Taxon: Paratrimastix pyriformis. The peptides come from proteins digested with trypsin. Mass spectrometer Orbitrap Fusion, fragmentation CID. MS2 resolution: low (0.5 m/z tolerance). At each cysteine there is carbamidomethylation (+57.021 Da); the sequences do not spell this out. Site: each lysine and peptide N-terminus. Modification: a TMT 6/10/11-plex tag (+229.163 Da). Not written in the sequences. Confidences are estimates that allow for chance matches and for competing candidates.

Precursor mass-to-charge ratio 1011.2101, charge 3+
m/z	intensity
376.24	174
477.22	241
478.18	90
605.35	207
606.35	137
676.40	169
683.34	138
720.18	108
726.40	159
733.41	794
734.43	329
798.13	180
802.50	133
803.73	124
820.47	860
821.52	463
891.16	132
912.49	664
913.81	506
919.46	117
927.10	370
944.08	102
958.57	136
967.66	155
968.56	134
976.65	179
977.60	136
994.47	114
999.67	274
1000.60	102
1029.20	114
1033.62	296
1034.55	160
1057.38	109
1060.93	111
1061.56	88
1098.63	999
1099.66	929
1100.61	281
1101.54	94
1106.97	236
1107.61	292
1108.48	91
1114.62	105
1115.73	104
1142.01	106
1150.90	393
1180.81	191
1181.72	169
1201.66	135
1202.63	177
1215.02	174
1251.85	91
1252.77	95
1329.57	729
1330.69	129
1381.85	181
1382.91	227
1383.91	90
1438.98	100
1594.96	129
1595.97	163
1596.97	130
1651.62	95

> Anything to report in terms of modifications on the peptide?
No modifications to list.

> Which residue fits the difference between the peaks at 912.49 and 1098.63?
Here the gap is 186.14, a match for tryptophan (W) with its residue mass of 186.08.

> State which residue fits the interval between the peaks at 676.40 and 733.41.
The gap comes to 57.01. The residue that fits is glycine (G), residue mass 57.02.

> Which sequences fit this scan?
1. VNPDASVWPSVGGVWAFGGVSGAQTK - confident

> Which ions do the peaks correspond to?
| m/z | ion |
|---|---|
| 376.24 | y1 |
| 477.22 | y2 |
| 478.18 | y2 M+1 |
| 605.35 | y3 |
| 676.40 | y4 |
| 726.40 | b5 |
| 733.41 | y5 |
| 734.43 | y5 M+1 |
| 798.13 | b14 2+ |
| 802.50 | y6-H2O |
| 820.47 | y6 |
| 821.52 | y6 M+1 |
| 891.16 | b15 2+ |
| 912.49 | b7 |
| 919.46 | y7 or y17 2+ |
| 958.57 | y8-H2O or y18-H2O 2+ |
| 967.66 | y18 2+ |
| 976.65 | y8 |
| 977.60 | y8 M+1 |
| 1033.62 | y9 |
| 1034.55 | y9 M+1 |
| 1057.38 | b19 2+ |
| 1060.93 | y19 2+ |
| 1098.63 | b8 |
| 1381.85 | b11 |
| 1594.96 | b14 |